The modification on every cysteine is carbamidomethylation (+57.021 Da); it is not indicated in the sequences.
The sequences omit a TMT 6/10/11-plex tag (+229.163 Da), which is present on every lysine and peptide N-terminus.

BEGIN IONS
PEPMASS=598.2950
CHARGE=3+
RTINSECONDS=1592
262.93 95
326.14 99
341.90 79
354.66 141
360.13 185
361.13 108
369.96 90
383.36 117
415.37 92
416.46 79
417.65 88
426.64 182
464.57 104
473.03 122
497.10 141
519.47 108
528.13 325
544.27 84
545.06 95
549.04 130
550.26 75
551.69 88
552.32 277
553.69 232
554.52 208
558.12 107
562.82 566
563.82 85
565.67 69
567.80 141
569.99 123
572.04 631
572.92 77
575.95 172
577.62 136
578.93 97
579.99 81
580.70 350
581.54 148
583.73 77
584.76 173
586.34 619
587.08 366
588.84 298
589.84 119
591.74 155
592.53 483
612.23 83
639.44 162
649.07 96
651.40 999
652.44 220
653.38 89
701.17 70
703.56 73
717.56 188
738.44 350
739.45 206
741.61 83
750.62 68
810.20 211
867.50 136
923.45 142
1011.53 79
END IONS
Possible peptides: {"GQHSSGSGQSPGHGQR": "fairly high"}
Modified residues: only the fixed ones
Elemental formula: C68[13C]4H114N27[15N]O26
Matched intensity: 47%
Backbone bonds with an ion: 10 of 15
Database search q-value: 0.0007
Source protein: Hornerin (HRNR, Q86YZ3)
Location: 414-429
Species: Homo sapiens
Observed mass: 1791.863 Da
Residues the ladder does not order: G1-Q2, S5-S7, P11-G12, G14-Q15
Fragment ions:
y(3)	360.13
y(7)(2+)	369.96
b(2)	415.37
b(8)(2+)	464.57
b(9)-H2O(2+)	519.47
b(9)(2+)	528.13
b(3)	552.32
b(10)-H2O(2+)	562.82
b(10)(2+)	572.04
prec-H2O(3+)	592.53
b(4)	639.44
b(12)(2+)	649.07
y(6)	651.40
y(6) 13C	652.44
b(13)(2+)	717.56
y(7)	738.44
y(7) 13C	739.45
b(15)(2+)	810.20
y(9)	923.45

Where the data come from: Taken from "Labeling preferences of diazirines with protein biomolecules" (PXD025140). Taxon: Homo sapiens. The study evaluates how alkyl and aryl diazirine photoaffinity probes label amino acids, single proteins and the whole cell proteome. Neuroblastoma cells were treated with a panel of diazirine probes, irradiated, and labelled proteins were click-tagged with biotin, enriched and quantified by TMT multiplexing. Probe-treated SK-N-SH cells UV-irradiated, lysed, biotin-tagged, streptavidin-enriched, on-bead trypsin digestion, TMT labelling, fractionation; nanoLC C18 (PepMap, 120 min gradient), Orbitrap Fusion HCD data-dependent MS/MS. Proteins were digested with trypsin. MS instrument: Orbitrap Fusion | fragmentation: CID. Fragment tolerance: 0.5 m/z.